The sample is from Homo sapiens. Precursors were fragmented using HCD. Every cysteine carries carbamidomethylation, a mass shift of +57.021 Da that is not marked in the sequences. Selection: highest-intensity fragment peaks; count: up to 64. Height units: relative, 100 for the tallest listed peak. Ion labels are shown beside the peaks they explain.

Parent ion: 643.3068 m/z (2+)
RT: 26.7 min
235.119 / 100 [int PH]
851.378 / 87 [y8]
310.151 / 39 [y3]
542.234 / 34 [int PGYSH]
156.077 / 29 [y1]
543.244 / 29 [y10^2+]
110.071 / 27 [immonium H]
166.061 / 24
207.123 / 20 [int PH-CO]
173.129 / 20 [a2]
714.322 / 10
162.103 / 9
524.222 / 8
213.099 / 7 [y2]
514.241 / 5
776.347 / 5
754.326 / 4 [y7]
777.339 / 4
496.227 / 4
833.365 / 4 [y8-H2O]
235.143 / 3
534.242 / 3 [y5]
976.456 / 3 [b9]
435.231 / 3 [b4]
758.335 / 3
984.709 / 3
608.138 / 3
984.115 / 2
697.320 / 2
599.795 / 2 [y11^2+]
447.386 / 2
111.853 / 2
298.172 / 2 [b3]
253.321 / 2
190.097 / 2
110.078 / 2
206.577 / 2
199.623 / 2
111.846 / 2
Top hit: SIPHPGYSHPGH (confident, 99%)
Modified residues: none | Observed mass: 1284.599 Da | Stretches of unproven order: G6-Y7, S8-H9